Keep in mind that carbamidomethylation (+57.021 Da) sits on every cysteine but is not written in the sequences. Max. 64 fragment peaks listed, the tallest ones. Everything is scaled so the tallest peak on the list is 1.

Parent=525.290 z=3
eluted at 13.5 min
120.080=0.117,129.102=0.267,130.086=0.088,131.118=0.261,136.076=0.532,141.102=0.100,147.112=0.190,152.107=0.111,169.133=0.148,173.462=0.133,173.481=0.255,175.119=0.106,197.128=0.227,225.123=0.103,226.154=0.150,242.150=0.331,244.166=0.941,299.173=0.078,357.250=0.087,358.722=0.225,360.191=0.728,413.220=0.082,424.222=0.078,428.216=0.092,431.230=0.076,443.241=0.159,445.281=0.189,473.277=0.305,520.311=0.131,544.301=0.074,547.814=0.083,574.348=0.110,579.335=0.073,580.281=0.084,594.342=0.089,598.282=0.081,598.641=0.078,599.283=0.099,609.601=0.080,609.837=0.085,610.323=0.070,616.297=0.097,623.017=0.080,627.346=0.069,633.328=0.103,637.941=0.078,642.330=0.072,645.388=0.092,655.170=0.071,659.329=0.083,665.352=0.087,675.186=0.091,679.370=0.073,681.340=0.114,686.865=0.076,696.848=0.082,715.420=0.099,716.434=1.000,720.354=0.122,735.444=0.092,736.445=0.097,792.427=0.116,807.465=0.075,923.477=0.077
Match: LQGESTK[+114.0429]PVYIPK
Probability correct: 99%
Elemental formula: C71H116N18O22; Theoretical neutral mass: 1572.8512 Da; Bond coverage: 9 of 12; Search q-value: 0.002; Organism: Mus musculus; Precursor neutral mass: 1572.848 Da
Fragment matches:
- y1-H2O, 129.10
- y1-NH3, 130.09
- Imm-Y, 136.08
- y1, 147.11
- b2-NH3, 225.12
- y2-H2O, 226.15
- b2, 242.15
- y2, 244.17
- b3, 299.17
- y3, 357.25
- y6++, 358.72
- int PVY, 360.19
- b4, 428.22
- int PVYI, 473.28
- y4, 520.31
- b6-H2O, 598.28
- b6, 616.30
- y6, 716.43

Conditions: Sample source (organism): Mus musculus. The sample: material: liver tissue; health: hepatocellular carcinoma. The digestion used trypsin. The fragmentation method was HCD, and the measurements were made on Orbitrap Fusion.